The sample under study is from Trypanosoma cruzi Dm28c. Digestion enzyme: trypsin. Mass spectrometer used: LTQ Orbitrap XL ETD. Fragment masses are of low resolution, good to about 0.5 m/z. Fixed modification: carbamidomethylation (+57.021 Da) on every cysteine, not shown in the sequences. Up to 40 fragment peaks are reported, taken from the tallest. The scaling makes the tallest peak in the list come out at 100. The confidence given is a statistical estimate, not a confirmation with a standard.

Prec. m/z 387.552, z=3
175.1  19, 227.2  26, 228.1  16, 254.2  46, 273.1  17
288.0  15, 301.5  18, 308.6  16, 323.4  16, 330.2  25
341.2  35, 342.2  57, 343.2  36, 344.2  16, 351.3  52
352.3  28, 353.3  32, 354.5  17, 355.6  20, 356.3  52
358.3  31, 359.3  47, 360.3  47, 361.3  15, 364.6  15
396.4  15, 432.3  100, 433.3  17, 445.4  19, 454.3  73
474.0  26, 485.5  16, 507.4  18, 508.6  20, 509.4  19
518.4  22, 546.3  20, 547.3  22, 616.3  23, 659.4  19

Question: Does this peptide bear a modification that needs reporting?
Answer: No, nothing to report.

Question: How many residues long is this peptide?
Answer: 11 amino acid residues.

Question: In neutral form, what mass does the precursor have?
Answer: It comes to 1159.634 Da, via (m/z − 1.00728) × 3.

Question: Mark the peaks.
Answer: y4+ 432.3 | y5++ +L 273.1 | y7+ +GG 659.4 | y7++ 330.2 | y9++ +FT 454.3 | b2+ +RP 254.2 | b6+ 616.3 | b6++ 308.6 | b7-H2O++ 356.3 | y4+ iso1 433.3

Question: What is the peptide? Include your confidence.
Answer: {"RPFTGGLGLDK": "98%"}

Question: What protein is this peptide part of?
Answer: Dihydrolipoyl dehydrogenase (LPD, P90597), residues 284 to 294; the same sequence is also encoded elsewhere (other genes: 4).

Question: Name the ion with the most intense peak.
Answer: For m/z 432.3, the assignment is y4+: the last 4 residues (GLDK), charge 1+.

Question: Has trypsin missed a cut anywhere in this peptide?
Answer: No.

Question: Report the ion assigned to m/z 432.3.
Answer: At m/z 432.3 the ion is y4+, which denotes the last 4 residues (GLDK), charge 1+.